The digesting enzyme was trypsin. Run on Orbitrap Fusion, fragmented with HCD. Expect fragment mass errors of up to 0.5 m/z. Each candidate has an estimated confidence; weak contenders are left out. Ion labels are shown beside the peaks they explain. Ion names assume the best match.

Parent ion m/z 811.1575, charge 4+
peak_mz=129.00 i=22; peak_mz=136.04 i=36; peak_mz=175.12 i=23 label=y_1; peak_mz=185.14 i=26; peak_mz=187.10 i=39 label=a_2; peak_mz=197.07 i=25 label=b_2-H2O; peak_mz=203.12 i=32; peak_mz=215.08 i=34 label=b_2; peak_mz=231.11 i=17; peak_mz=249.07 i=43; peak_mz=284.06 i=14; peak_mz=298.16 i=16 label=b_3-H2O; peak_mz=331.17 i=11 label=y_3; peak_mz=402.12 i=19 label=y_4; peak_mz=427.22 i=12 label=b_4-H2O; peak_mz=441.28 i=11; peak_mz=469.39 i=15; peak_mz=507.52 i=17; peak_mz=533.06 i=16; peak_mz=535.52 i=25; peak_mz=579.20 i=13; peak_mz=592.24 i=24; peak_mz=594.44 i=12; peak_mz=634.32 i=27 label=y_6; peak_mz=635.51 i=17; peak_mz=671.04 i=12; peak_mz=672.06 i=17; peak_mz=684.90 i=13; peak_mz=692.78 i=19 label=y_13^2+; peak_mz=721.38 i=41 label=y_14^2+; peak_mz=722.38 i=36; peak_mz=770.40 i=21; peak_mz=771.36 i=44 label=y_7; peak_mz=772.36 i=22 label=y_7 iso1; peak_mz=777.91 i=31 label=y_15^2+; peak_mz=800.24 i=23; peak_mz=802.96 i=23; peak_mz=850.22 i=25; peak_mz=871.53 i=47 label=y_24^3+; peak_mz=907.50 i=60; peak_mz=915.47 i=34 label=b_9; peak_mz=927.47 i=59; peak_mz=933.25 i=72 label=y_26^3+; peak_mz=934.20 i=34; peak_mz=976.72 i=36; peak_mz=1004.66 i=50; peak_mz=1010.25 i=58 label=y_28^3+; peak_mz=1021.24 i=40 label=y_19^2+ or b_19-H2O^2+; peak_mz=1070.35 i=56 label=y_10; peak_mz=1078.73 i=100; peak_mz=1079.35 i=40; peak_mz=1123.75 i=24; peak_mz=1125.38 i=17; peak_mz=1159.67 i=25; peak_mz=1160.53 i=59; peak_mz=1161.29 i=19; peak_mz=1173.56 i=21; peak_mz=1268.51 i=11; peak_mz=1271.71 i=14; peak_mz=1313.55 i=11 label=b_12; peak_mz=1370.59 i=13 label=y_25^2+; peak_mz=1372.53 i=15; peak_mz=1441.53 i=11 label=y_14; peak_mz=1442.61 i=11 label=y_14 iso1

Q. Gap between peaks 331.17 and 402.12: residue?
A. gap=70.95; residue=alanine (A); residue mass=71.04

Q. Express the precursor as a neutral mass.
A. The m/z less the proton mass (1.00728), all multiplied by 4, is 3240.601 Da.

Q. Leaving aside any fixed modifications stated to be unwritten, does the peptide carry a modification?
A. No, none.

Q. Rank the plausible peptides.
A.
* LTTEGQATLERLENMLGNSIGNQHTMAGVR (firm, 99%)